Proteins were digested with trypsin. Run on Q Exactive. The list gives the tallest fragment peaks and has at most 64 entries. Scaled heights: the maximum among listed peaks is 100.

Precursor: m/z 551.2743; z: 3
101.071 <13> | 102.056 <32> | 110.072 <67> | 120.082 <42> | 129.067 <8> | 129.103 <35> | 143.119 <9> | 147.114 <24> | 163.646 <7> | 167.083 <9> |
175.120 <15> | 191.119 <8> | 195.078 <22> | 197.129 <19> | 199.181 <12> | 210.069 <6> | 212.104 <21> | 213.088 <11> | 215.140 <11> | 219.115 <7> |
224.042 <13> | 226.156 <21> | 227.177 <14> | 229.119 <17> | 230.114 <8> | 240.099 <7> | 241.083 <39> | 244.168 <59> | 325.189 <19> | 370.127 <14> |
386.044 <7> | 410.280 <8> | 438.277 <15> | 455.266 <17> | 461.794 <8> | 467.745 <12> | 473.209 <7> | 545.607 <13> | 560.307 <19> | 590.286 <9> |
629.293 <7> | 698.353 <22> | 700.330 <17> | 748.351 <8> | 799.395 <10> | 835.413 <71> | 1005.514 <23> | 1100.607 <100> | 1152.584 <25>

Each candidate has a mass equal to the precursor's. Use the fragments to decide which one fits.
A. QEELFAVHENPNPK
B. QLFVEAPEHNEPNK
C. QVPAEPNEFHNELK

The answer is A.

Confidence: near certain
Marked peaks:
mz,ion
147.114,y(1)
244.168,y(2)
455.266,y(4)
698.353,y(6)
835.413,y(7)
467.745,y(8)++
1005.514,y(9)
1152.584,y(10)
129.103,y(1)-H2O
226.156,y(2)-H2O
240.099,b(2)-H2O
241.083,b(2)-NH3
370.127,b(3)-NH3
629.293,b(5)-H2O
700.330,b(6)-H2O
590.286,b(10)-H2O++
101.071,a(1)
230.114,a(2)
545.607,p-NH3+++
191.119,FA-CO internal
212.104,NP internal
219.115,FA internal
102.056,Imm-E
110.072,Imm-H
120.082,Imm-F